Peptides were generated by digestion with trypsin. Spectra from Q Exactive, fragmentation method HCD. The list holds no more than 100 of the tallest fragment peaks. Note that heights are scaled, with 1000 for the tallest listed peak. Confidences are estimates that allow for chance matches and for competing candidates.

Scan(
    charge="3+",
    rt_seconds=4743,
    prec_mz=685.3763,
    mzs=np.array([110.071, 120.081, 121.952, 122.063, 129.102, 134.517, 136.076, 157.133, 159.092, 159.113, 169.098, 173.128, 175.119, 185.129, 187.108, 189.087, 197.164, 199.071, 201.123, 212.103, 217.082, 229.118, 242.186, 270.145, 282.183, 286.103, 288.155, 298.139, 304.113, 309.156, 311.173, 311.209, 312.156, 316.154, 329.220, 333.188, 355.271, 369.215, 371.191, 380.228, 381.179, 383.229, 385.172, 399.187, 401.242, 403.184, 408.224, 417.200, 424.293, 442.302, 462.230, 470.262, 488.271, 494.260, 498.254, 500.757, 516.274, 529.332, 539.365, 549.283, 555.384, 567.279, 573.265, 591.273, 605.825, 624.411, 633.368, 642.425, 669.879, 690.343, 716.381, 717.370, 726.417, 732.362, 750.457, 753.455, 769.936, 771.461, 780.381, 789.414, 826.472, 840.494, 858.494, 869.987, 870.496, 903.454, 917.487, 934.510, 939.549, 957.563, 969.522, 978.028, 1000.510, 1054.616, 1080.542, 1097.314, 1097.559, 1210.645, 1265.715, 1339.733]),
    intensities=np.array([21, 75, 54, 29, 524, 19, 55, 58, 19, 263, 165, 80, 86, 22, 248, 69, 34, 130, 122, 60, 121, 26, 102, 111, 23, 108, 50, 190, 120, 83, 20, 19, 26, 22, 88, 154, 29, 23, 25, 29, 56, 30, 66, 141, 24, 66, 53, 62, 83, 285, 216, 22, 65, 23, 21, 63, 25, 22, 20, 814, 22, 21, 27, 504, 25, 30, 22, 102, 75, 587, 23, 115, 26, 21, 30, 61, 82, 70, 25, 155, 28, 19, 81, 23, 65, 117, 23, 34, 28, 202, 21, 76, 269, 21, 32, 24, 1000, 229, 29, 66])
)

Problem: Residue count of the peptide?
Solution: 19 residues long.

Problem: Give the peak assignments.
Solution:
- 159.113: a2
- 169.098: b2-H2O
- 173.128: internal SL-CO
- 175.119: y1
- 187.108: b2
- 189.087: internal SE-CO
- 199.071: internal SE-H2O
- 201.123: internal SL
- 212.103: internal PN
- 217.082: internal SE
- 229.118: internal VE
- 242.186: internal LK
- 286.103: internal SES-H2O
- 288.155: a3
- 298.139: b3-H2O
- 304.113: internal SES
- 309.156: internal PPN
- 311.173: internal PNV
- 311.209: internal SLK-H2O
- 316.154: b3
- 329.220: internal SLK
- 333.188: y3
- 355.271: internal LKL
- 385.172: b4-H2O
- 401.242: internal SLSL
- 403.184: b4
- 408.224: internal PPNV
- 417.200: internal SESL
- 442.302: internal LSLK
- 462.230: y4
- 498.254: b5-H2O
- 500.757: y9^2+
- 549.283: y10^2+
- 573.265: y5-H2O
- 591.273: y5
- 605.825: y11^2+
- 669.879: y12^2+
- 690.343: y6
- 716.381: b7
- 726.417: y13^2+
- 769.936: y14^2+
- 789.414: y7
- 826.472: y15^2+
- 869.987: y16^2+
- 903.454: y8
- 934.510: y17^2+
- 939.549: b9-H2O
- 957.563: b9
- 969.522: y18-NH3^2+
- 978.028: y18^2+
- 1000.510: y9
- 1054.616: b10
- 1080.542: y10-NH3
- 1097.559: y10
- 1210.645: y11
- 1265.715: b12

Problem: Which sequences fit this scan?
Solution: VSESLSLKLPPNVVEESAR 0.99